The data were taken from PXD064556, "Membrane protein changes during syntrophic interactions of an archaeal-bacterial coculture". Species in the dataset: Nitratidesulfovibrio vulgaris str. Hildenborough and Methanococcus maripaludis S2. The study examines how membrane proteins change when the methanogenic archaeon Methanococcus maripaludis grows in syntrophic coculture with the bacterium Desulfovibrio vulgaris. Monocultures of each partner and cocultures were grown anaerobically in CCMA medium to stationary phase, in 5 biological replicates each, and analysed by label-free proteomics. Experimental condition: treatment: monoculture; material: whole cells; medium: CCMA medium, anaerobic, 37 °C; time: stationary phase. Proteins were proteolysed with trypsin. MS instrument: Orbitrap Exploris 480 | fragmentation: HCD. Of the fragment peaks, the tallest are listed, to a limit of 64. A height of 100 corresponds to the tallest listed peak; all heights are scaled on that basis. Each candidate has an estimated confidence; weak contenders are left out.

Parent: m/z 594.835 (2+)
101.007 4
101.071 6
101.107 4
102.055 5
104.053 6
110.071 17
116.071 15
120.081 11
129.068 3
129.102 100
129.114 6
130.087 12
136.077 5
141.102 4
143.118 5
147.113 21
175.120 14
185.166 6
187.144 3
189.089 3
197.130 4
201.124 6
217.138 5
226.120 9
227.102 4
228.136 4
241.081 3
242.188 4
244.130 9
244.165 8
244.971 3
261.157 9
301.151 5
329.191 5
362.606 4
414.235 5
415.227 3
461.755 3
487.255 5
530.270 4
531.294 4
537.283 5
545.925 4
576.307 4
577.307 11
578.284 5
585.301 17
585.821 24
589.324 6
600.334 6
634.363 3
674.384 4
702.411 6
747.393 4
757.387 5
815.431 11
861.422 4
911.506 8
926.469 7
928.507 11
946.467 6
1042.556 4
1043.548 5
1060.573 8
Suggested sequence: KGDSVIGGTINK [98%]
Molecular formula: C50H89N15O18
Explained intensity: 48%
Cleavages seen: 7 of 11
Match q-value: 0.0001
Protein match: Haloacid dehalogenase/epoxide hydrolase:ATPase, E1-E2 type:Heavy metal transport/detoxification protein (MMP1165, Q6LY28)
Position in protein: 273-284
Protein's organism: Methanococcus maripaludis
Stretches of unproven order: G2-D3, S4-V5, G7-T9
Ions assigned:
ion	m/z
y1	147.113
y2	261.157
y6	589.324
y7	702.411
y11	1060.573
b3	301.151
b5	487.255
b6	600.334
b9	815.431
b10	928.507
b11	1042.556
y1-18	129.102
y1-17	130.087
y2-17	244.130
y11-17	1043.548
a1	101.107
precursor-18^2+	585.821
internal IGG	228.136